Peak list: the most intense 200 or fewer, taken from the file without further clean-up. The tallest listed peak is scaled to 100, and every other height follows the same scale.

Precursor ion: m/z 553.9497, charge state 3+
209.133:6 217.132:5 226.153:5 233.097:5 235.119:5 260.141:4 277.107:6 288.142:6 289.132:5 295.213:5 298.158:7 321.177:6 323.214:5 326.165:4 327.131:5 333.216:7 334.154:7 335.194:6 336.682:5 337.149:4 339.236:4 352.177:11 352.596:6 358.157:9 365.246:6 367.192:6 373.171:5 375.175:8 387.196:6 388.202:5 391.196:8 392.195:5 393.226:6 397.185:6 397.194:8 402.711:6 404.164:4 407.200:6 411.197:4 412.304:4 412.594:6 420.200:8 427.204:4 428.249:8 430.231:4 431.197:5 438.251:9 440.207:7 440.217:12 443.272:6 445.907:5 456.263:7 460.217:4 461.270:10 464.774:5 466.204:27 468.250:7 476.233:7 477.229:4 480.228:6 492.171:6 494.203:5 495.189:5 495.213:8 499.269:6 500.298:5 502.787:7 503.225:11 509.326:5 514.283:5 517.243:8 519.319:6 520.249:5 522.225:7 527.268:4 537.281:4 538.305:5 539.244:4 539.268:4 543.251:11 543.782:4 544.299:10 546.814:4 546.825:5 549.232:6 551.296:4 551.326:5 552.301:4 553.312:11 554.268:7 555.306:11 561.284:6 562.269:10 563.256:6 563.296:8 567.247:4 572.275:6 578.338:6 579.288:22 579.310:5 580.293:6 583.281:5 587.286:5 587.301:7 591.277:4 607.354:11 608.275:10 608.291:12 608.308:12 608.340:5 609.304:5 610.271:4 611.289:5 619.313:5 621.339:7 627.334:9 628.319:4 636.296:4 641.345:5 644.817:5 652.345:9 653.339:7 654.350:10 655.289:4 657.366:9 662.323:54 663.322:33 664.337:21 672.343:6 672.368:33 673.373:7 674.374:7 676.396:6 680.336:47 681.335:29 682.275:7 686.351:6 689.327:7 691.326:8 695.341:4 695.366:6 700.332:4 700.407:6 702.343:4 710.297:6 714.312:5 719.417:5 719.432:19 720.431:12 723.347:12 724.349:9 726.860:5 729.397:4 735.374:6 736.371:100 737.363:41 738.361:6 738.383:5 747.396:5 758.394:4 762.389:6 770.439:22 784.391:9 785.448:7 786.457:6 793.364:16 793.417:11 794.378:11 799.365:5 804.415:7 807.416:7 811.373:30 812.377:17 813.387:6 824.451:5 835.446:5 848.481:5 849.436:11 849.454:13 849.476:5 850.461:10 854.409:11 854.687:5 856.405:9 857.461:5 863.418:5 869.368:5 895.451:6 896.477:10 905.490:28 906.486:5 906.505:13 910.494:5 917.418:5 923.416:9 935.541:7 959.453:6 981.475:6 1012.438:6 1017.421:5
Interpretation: GGHVDLTMLGAM[+15.9949]QVSK
Chance of being right: 0.99
Molecular formula: C69H118N20O23S2
Precursor mass error: +9.2 ppm
Bond coverage: 9 of 15
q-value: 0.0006
Observed mass: 1658.827 Da
What each peak is: 333.216 y3, 397.185 b8-H2O^2+, 461.270 y4, 466.204 b5, 551.296 a6, 561.284 b6-H2O, 579.288 b6, 580.293 b6 13C, 591.277 y5-NH3, 608.308 y5, 652.345 a7, 662.323 b7-H2O, 663.322 b7-H2O 13C, 672.368 y7-CH4SO, 673.373 y7-CH4SO 13C, 680.336 b7, 681.335 b7 13C, 736.371 y7, 785.448 y8-CH4SO, 786.457 y8-CH4SO 13C, 793.364 b8-H2O, 811.373 b8, 812.377 b8 13C, 813.387 b8 13C2, 849.454 y8, 850.461 y8 13C, 981.475 b10

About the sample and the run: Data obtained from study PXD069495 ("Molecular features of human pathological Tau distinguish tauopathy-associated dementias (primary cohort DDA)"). The biological source of the sample is Homo sapiens. Cleaved with trypsin. Note that the instrument was timsTOF Pro.